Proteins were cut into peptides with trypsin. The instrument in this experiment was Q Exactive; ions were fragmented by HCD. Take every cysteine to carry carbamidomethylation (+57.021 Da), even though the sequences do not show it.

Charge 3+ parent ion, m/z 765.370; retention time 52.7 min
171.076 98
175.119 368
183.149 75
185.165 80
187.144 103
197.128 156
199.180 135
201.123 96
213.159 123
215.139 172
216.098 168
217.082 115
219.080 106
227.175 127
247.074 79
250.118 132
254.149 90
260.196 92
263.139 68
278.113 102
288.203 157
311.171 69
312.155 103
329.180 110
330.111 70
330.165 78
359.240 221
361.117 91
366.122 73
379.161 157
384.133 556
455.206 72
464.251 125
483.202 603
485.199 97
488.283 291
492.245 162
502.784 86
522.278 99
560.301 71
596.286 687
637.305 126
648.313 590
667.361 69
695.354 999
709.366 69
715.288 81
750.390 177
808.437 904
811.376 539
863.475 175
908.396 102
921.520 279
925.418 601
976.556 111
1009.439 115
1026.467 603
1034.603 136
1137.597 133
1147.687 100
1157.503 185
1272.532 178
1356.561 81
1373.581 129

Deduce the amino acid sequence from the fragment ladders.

For precursor m/z 765.370 and charge 3+: neutral mass 2293.088 Da.

y fragments, read from the C-terminus, starting with one water and one proton (19.018):
y1 175.119: +156.101 = R
y2 288.203: +113.084 = L/I
y3 359.240: +71.037 = A
y4 488.283: +129.043 = E
y5 648.313: +160.030 = C(+57.02)
y6 811.376: +163.063 = Y
y7 925.418: +114.042 = N
y8 1026.467: +101.049 = T
y9 1157.503: +131.036 = M
y10 1272.532: +115.029 = D
y11 1373.581: +101.049 = T
The last y ion falls 920.51 short of MH+, which corresponds to residues left unassigned

b ions in order from the N-terminus, measured from a proton (1.007):
b2 247.074: +246.067 = a gap that fits D + M (order open)
b3 384.133: +137.059 = H
b4 483.202: +99.069 = V
b5 596.286: +113.084 = L/I
b6 695.354: +99.068 = V
b7 808.437: +113.083 = L/I
b8 921.520: +113.083 = L/I
b10 1137.597: +216.077 = a gap that fits D + T, or E + S (order open)

So far the sequence reads <246.067>HVLVLLTDMTNYCEALR, with masses in place of the unread parts. Read L as L or I.

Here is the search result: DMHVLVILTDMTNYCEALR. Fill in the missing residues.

- DM: calculated 246.067, observed 246.067
The whole peptide comes to 2293.090 Da, against 2293.088 measured.

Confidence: firm, 99%
Fragment annotation:
* 175.12 = y(1)
* 185.17 = int. VL-CO
* 199.18 = int. IL-CO
* 213.16 = int. VL
* 216.10 = int. TN
* 217.08 = int. TD
* 219.08 = a(2)
* 227.18 = int. IL
* 247.07 = b(2)
* 250.12 = int. NY-CO
* 278.11 = int. NY
* 288.20 = y(2)
* 312.16 = int. LTD-H2O
* 330.17 = int. LTD
* 359.24 = y(3)
* 361.12 = int. CEA
* 366.12 = b(3)-H2O
* 379.16 = int. TNY
* 384.13 = b(3)
* 455.21 = a(4)
* 483.20 = b(4)
* 488.28 = y(4)
* 502.78 = b(9)-H2O^2
* 560.30 = b(10)-H2O^2
* 596.29 = b(5)
* 648.31 = y(5)
* 667.36 = a(6)
* 695.35 = b(6)
* 808.44 = b(7)
* 811.38 = y(6)
* 908.40 = y(7)-NH3
* 921.52 = b(8)
* 925.42 = y(7)
* 1009.44 = y(8)-NH3
* 1026.47 = y(8)
* 1137.60 = b(10)
* 1157.50 = y(9)
* 1272.53 = y(10)
* 1356.56 = y(11)-NH3
* 1373.58 = y(11)
Apparently also in the isolation window: ITNYLPSGENTEILLDMMIK (3+), giving b(2) 215.14, y(2) 260.20, b(3) 329.18, b(4) 492.25, y(4) 522.28, y(5) 637.31, y(6) 750.39, y(7) 863.48, y(8) 976.56